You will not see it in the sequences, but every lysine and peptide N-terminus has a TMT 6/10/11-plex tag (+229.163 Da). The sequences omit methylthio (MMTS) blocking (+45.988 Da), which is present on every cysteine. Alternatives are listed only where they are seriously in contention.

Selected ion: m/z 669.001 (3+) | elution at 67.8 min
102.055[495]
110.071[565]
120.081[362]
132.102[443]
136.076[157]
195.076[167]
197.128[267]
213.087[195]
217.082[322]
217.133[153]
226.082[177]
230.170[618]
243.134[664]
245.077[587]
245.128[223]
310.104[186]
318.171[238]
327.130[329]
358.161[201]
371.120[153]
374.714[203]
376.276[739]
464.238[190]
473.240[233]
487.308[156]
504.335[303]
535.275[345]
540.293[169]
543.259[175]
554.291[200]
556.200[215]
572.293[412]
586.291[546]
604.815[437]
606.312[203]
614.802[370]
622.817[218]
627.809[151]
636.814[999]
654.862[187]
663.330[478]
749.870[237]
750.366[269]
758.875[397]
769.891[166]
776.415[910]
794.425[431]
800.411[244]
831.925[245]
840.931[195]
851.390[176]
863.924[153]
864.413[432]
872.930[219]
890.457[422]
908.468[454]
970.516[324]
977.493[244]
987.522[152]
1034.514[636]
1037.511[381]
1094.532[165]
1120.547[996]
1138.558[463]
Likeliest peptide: SM(+15.99)AASGNLGHTPFLDEL (secure, 98%)
Modified residues: oxidation on M2 | Chemical formula: C84[13C]4H138N21[15N]O29S | Calculated mass: 2003.9825 Da | Share of listed intensity explained: 44% | Backbone bonds with an ion: 12 of 16 | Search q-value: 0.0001 | Source protein: Cytochrome b-c1 complex subunit 2, mitochondrial (Uqcrc2, Q9DB77) | Precursor neutral mass: 2003.981 Da | Residues the ladder does not order: S1-M2, S5-G6, P12-F13, L14-D15
Peak assignments:
132.102 → y(1) +L
464.238 → b(2) +SM(+15.99)
535.275 → b(3) +A
606.312 → b(4) +A
750.366 → b(6) +SG
864.413 → b(7) +N
977.493 → b(8) +L
1034.514 → b(9) +G
586.291 → b(10)(2+) +H
636.814 → b(11)(2+) +T
758.875 → b(13)(2+) +PF
872.930 → b(15)(2+) +LD
243.134 → y(2)-H2O
358.161 → y(3)-H2O
800.411 → b(7)-CH4SO
970.516 → b(9)-CH4SO
627.809 → b(11)-H2O(2+)
749.870 → b(13)-H2O(2+)
863.924 → b(15)-H2O(2+)
663.330 → p-NH3(3+)
473.240 → PFLD internal
102.055 → imm(E)
110.071 → imm(H)
120.081 → imm(F)
230.170 → intact tag

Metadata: The sample was prepared from Mus musculus. Conditions of this sample: strain: C57BL/6J; material: quadriceps muscle; extract: TiO2 phosphopeptide enrichment (acetyl-lysine flow-through); sex: male; mixed groups: young, aged, aged + Corylin, pooled reference. Digested with trypsin. The data come from Orbitrap Fusion Lumos.